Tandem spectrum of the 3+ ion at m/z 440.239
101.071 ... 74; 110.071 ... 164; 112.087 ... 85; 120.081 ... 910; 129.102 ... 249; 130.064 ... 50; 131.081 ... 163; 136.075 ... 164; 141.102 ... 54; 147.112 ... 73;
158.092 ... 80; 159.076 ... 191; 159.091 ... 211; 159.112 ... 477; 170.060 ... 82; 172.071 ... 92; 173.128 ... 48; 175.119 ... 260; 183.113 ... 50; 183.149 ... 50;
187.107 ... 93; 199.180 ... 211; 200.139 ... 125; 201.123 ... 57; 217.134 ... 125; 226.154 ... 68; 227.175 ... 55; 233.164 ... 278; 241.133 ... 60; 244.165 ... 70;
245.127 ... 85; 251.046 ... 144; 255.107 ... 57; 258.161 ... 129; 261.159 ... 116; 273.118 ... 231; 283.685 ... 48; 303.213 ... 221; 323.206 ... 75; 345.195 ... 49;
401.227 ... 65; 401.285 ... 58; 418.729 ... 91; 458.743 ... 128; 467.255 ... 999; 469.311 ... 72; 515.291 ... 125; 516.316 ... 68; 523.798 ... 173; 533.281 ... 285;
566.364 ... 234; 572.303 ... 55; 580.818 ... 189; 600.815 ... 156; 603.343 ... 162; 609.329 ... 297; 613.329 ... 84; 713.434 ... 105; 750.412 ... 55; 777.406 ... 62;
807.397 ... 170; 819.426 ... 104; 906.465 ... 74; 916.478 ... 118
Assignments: 175.12 is y1 +R, 533.28 is y5, 345.20 is y6^2 +R, 418.73 is y7^2 +F, 467.26 is y8^2 +P, 523.80 is y9^2 +L, 580.82 is y10^2 +N, 609.33 is y11^2 +G, 159.08 is b2 +TG, 273.12 is b3 +N, 158.09 is y1-NH3, 819.43 is y7-NH3, 916.48 is y8-NH3, 458.74 is y8-NH3^2, 572.30 is y10-NH3^2, 600.82 is y11-NH3^2, 255.11 is b3-H2O, 131.08 is a2, 245.13 is a3, 172.07 is int. GN, 401.23 is int. PFR, 112.09 is R-NH3 immonium, 120.08 is F immonium
Assignment: TGNLPFRPFGGR
Confidence in the match: 0.99
Mods: none
Chemical formula: C60H91N19O15
Theoretical neutral mass: 1317.6942 Da
Share of listed intensity explained: 50%
Backbone bonds with an ion: 8 of 11
Organism: Drosophila melanogaster
Cleavage: one end was not made by the enzyme
Residues whose order the peaks leave open: P8-G11

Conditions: Material from Drosophila melanogaster was analysed. Digestion: trypsin. Fragmentation by HCD; spectra measured on Q Exactive.